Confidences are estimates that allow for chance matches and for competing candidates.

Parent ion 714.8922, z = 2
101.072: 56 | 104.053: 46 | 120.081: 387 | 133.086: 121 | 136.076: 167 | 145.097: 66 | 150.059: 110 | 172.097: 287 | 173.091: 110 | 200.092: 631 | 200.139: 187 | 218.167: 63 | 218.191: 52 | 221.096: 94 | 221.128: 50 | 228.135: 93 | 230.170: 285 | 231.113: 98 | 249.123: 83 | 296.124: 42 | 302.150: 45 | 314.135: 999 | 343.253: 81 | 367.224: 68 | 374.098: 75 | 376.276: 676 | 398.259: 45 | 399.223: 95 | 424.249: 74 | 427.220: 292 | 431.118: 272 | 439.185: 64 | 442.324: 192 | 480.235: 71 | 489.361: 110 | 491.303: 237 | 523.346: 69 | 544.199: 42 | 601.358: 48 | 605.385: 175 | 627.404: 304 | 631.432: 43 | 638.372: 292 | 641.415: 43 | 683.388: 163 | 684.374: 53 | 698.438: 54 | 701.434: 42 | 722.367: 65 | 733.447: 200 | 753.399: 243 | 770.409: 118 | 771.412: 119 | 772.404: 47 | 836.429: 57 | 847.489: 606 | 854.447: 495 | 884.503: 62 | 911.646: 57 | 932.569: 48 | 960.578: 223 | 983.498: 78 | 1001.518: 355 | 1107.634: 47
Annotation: imm. Q (101.072), imm. M (104.053), imm. F (120.081), imm. Y (136.076), y1 (150.059), y2 (221.096), cleaved tag (230.170), b1 (343.253), b2 (442.324), b3 (605.385), b4 (733.447), b5 (847.489), b6 (960.578), b7 (1107.634)
Best candidate: (+229.16)-LVYQNIFTAM
ID confidence: confident, 99%
Chemical formula: C64[13C]4H106N13[15N]O17S
Theoretical neutral mass: 1427.7686 Da
Precursor mass error: +0.9 ppm
Intensity explained: 25%
Backbone bonds with an ion: 9 of 9
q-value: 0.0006
Peptide ends: one end was not made by the enzyme
Residues the ladder does not order: none

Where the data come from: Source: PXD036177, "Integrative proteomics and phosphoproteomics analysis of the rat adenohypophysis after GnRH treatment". Biological source: Rattus norvegicus. Cleavage enzyme: trypsin. Fragmentation: HCD; instrument: Q Exactive HF.